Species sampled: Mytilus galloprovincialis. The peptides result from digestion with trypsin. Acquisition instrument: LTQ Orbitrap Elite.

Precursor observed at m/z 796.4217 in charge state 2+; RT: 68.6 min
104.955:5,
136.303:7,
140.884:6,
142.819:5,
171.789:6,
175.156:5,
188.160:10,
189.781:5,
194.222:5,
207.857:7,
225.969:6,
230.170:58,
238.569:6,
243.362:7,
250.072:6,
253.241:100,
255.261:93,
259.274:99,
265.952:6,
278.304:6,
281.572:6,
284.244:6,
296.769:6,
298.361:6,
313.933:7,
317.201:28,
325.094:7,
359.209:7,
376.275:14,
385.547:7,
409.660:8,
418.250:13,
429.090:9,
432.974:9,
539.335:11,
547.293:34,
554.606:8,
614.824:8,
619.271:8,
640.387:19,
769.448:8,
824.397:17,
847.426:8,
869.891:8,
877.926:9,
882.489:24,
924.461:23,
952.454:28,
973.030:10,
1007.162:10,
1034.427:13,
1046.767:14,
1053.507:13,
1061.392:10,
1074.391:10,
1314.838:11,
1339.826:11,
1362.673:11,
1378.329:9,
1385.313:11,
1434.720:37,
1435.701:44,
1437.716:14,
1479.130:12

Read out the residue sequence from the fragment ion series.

Precursor: m/z 796.4217; charge: 2+; neutral mass: 1590.829 Da.

The y-ion series, read from the C-terminus, with a start of 19.018 (water plus a proton):
y1 376.275: +357.257 = K(+229.16)
y2 539.335: +163.060 = Y
y3 640.387: +101.052 = T
y5 882.489: +242.102 = tentatively N + Q, order unknown
From: last y ion; to: whole peptide (MH+); difference: 709.35 = unidentified residues

b-ion series, N-terminus onward, starting at 1.007 (a proton):
b1 317.201: +316.194 = S with the terminal +229.16
b2 418.250: +101.049 = T
b3 547.293: +129.043 = E
b5 824.397: +277.104 = tentatively N + Y, order unknown
b6 952.454: +128.057 = Q
b7 1053.507: +101.053 = T
From the last b ion to the whole peptide (MH+, less water): 520.32 = tentatively K(+229.16) + Y, order unknown

The complement of y 882.489 lies 163.06 from b 547.293: Y
The complement of y 882.489 lies 114.04 from b 824.397: N

It matches (tmt)-STEYNQTYK(tmt), which is 1590.830 Da by calculation.

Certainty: 0.99
Ion assignments: 230.170 intact tag, 547.293 b3, 952.454 b6, 317.201 b1, 882.489 y5, 924.461 a6, 640.387 y3, 824.397 b5, 376.275 y1, 1053.507 b7, 418.250 b2, 539.335 y2